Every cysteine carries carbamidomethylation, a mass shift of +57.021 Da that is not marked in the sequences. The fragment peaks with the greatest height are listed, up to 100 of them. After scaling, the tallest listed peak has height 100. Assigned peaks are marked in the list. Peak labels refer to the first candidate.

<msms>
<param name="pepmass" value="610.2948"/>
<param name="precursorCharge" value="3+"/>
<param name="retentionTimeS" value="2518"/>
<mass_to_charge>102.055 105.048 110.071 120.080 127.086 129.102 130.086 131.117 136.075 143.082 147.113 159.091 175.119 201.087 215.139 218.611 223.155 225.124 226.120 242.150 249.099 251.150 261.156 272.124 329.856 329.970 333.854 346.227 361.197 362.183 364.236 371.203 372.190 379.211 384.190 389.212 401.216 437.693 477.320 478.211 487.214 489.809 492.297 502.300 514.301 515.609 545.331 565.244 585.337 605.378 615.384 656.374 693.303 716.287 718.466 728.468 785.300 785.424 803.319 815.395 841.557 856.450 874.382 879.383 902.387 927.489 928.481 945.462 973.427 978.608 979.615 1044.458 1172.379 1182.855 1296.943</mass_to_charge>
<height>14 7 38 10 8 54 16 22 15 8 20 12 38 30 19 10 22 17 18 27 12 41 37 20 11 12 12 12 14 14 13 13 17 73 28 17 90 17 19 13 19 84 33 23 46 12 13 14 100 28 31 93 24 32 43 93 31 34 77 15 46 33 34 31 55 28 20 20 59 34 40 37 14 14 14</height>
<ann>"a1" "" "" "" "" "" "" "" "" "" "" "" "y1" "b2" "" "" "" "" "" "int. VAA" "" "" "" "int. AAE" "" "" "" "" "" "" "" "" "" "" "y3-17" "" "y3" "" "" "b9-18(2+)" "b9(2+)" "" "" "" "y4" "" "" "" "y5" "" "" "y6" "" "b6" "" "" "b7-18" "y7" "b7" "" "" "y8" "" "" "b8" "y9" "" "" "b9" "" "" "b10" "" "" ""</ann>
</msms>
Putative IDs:
* EARDEDSVAAEAALPER: almost certain, 99%
Modified residues: none
Calculated monoisotopic mass: 1827.8599 Da
Matched intensity: 41%
Measured neutral mass: 1827.863 Da

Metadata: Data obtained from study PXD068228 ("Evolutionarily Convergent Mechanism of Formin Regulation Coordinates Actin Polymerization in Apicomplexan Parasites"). Taxon: Toxoplasma gondii ME49. Recorded for this sample: strain: ME49; extract: in-gel tryptic digest. Digest: trypsin. Acquired on Orbitrap Eclipse.